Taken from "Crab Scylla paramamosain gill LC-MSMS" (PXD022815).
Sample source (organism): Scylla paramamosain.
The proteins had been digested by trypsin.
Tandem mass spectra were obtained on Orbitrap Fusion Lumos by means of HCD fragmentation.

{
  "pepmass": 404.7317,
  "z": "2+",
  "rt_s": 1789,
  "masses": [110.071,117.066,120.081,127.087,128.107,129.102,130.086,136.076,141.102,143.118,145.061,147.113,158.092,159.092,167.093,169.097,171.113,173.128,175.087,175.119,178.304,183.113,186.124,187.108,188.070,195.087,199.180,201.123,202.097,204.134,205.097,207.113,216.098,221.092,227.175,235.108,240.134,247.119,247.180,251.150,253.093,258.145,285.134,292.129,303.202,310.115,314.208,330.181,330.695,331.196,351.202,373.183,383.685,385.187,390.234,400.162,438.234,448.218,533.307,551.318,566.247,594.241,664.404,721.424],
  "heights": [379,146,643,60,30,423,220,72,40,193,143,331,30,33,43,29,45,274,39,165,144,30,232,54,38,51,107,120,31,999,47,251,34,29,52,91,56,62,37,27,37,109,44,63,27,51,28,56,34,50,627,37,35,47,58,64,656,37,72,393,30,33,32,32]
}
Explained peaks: a2 at 117.066 | immonium F at 120.081 | y1-H2O at 129.102 | y1-NH3 at 130.086 | internal GI-CO at 143.118 | b2 at 145.061 | y1 at 147.113 | internal GI at 171.113 | internal LS-CO at 173.128 | internal LS-H2O at 183.113 | y2-H2O at 186.124 | y2-NH3 at 187.108 | internal IL-CO at 199.180 | internal LS at 201.123 | y2 at 204.134 | internal FG at 205.097 | internal SF-CO at 207.113 | internal IL at 227.175 | internal SF at 235.108 | b3-H2O at 240.134 | b3 at 258.145 | internal SFG at 292.129 | internal ILS at 314.208 | y3 at 351.202 | y4 at 438.234 | y5-H2O at 533.307 | y5 at 551.318 | y6 at 664.404 | y7 at 721.424
Best candidate: SGILSFGK
Probability correct: 0.99
Formula: C37H61N9O11
Calculated monoisotopic mass: 807.4491 Da
Error: -0.3 ppm
Bond coverage: 7 of 7
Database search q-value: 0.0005
Protein match: EF-hand domain-containing protein (O3P69_014047, A0AAW0SU72)
Location: 74-81
Taxon: Scylla paramamosain
Measured neutral mass: 807.449 Da
Peptide ends: one end was not made by the enzyme